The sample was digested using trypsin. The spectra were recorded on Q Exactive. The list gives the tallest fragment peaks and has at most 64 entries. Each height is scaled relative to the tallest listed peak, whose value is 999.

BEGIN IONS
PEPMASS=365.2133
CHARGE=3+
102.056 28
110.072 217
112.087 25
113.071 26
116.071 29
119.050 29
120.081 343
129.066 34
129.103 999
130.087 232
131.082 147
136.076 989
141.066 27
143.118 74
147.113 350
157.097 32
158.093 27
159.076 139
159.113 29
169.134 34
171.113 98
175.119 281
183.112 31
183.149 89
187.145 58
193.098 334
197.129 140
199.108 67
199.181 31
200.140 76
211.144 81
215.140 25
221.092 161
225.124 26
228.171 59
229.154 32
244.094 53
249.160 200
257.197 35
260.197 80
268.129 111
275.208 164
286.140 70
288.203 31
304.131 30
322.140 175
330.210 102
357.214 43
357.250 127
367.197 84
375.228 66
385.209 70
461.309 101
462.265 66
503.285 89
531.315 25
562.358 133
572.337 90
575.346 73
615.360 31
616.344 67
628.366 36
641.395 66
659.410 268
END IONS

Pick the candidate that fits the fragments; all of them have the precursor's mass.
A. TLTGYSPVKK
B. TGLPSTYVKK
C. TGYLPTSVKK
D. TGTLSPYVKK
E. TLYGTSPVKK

C (TGYLPTSVKK).

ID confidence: 99%
Assigned peaks: 147.113 is y1 +K | 275.208 is y2 +K | 461.309 is y4 +SV | 562.358 is y5 +T | 659.410 is y6 +P | 330.210 is y6^2 | 159.076 is b2 +TG | 322.140 is b3 +Y | 129.103 is y1-H2O | 130.087 is y1-NH3 | 257.197 is y2-H2O | 357.250 is y3-NH3 | 641.395 is y6-H2O | 141.066 is b2-H2O | 304.131 is b3-H2O | 131.082 is a2 | 268.129 is internal-PTS-H2O | 286.140 is internal-PTS | 385.209 is internal-PTSV | 136.076 is imm Y